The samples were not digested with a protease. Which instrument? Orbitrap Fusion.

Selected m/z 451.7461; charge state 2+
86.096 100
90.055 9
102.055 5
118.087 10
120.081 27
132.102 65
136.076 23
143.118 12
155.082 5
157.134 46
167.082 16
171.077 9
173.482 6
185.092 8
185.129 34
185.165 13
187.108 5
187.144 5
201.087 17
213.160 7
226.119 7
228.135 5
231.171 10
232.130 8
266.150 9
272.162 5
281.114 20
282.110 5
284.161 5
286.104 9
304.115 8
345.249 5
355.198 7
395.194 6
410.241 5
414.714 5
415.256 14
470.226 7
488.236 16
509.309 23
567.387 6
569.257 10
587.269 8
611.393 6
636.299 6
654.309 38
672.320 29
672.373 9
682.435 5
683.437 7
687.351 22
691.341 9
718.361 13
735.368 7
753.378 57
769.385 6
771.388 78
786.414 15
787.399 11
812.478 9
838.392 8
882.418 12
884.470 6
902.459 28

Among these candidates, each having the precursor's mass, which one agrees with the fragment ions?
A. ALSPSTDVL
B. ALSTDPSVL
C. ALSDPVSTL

B, i.e. ALSTDPSVL.

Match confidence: 95%
Interpreted peaks:
* 86.096 = imm(L/I)
* 132.102 = y1
* 157.134 = a2
* 167.082 = int(PS-H2O)
* 185.092 = int(PS)
* 185.129 = b2
* 187.108 = int(SV)
* 213.160 = y2-H2O
* 231.171 = y2
* 266.150 = int(PSV-H2O)
* 272.162 = b3
* 284.161 = int(PSV)
* 286.104 = int(STD-H2O)
* 304.115 = int(STD)
* 355.198 = b4-H2O
* 415.256 = y4
* 470.226 = b5-H2O
* 488.236 = b5
* 654.309 = b7-H2O
* 672.320 = b7
* 718.361 = y7
* 753.378 = b8-H2O
* 771.388 = b8